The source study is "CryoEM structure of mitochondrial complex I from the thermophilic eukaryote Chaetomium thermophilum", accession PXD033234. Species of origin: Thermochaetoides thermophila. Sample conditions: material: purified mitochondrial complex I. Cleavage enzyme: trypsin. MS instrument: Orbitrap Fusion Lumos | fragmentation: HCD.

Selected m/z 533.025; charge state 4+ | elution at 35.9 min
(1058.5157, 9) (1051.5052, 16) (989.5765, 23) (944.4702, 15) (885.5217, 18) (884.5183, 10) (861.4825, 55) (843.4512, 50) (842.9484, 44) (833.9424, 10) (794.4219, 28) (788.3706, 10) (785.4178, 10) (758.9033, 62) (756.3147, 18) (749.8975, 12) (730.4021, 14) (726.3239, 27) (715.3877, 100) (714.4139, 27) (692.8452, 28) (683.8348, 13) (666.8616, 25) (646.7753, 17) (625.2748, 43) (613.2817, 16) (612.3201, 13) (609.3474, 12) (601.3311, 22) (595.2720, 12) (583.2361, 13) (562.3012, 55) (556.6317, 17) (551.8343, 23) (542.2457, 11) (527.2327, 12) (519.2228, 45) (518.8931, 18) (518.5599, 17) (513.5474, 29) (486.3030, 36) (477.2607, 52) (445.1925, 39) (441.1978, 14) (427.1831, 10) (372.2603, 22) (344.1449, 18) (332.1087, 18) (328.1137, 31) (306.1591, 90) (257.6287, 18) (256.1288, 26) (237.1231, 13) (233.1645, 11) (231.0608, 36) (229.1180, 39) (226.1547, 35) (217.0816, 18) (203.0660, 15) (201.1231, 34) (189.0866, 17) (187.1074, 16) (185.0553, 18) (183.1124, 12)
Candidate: IDDTPASPDDLKFLDNPKK - confident, 99%
Monoisotopic mass: 2128.0688 Da
Organism: Chaetomium thermophilum
Observed mass: 2128.071 Da
Fragment ions:
int DT-CO 189.09
a2 201.12
int DD-CO 203.07
int DT 217.08
int PK 226.15
b2 229.12
int DD 231.06
int PAS 256.13
int PDD 328.11
int DDT 332.11
b3 344.14
y3 372.26
b4-H2O 427.18
int PDDL 441.20
b4 445.19
y12+++ 477.26
y4 486.30
b5 542.25
y9++ 551.83
y15+++ 562.30
int PASPDD 583.24
b6-H2O 595.27
y5 601.33
y10++ 609.35
b6 613.28
y11++ 666.86
y6 714.41
y12++ 715.39
y13-H2O++ 749.90
y13++ 758.90
y14-H2O++ 785.42
y14++ 794.42
y15-H2O++ 833.94
y15++ 842.95
y15++ isotope 843.45
y7 861.48
y8 989.58